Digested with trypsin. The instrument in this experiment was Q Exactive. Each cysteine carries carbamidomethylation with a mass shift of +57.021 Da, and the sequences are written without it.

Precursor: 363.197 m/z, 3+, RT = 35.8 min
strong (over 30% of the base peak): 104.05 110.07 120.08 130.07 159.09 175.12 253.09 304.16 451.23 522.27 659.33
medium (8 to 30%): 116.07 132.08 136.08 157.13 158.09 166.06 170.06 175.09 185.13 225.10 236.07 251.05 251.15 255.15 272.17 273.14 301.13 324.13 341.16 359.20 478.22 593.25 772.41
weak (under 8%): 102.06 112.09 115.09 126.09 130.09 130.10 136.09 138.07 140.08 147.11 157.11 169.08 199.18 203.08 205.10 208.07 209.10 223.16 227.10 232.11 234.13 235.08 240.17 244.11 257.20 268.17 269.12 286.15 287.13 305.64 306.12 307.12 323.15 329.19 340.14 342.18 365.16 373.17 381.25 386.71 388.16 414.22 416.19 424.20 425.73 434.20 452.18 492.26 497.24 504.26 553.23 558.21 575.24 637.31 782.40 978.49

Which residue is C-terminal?
Arginine, R.

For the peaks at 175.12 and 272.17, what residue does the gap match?
Between the peaks lies a gap of 97.05, matching proline (P), for which the residue mass is 97.05.

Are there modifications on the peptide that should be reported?
No, there is none to report.

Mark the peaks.
175.12 y1 +R
272.17 y2 +P
359.20 y3 +S
522.27 y4 +Y
659.33 y5 +H
772.41 y6 +I
386.71 y6²⁺
203.08 b2 +MA
157.11 y1-H2O
158.09 y1-NH3
255.15 y2-NH3
342.18 y3-NH3
504.26 y4-H2O
175.09 a2
388.16 int(HYS)
414.22 int(IHY)
104.05 imm(M)
110.07 imm(H)
112.09 imm(R-NH3)
136.08 imm(Y)

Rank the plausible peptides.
{"MALIHYSPR": "99%"}

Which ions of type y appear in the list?
y1, y2, y3, y4, y5 and y6.

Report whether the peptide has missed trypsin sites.
Count: 0.

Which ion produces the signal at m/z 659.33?
For m/z 659.33, the assignment is y5: the last 5 residues (HYSPR), charge 1+.

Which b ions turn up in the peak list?
b2.